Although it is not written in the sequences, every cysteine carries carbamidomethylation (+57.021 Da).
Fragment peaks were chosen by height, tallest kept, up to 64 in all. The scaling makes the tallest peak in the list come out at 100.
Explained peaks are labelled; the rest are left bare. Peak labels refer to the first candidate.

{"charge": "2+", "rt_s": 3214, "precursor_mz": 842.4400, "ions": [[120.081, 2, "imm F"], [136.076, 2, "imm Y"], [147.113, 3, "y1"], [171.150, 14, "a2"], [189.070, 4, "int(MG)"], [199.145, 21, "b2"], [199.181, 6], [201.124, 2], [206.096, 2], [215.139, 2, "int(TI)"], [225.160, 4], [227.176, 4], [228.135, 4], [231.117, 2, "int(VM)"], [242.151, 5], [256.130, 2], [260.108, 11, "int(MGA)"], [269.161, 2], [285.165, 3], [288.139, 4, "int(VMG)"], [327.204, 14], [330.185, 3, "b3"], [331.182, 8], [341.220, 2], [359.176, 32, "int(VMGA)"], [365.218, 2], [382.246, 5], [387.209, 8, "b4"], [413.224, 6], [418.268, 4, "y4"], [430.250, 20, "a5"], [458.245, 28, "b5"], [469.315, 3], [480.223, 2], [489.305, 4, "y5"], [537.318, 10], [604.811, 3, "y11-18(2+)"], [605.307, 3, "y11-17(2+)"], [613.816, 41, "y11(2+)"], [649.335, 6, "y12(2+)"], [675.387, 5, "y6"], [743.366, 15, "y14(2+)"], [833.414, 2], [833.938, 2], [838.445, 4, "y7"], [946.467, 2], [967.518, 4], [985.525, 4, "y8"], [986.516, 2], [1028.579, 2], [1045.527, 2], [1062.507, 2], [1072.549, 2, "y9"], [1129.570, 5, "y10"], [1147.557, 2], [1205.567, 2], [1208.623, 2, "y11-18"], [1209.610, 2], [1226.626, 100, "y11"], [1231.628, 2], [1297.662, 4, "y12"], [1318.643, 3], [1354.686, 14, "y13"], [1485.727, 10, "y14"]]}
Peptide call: VVMGAPGSFYWAGTIK [90%]
Backbone bonds with an ion: 12 of 15
From protein: Integrin alpha-9 (ITGA9, Q13797)
Protein positions: 207-222
Taxon: Homo sapiens

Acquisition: The sample was sourced from Homo sapiens. The peptide ions were fragmented by HCD.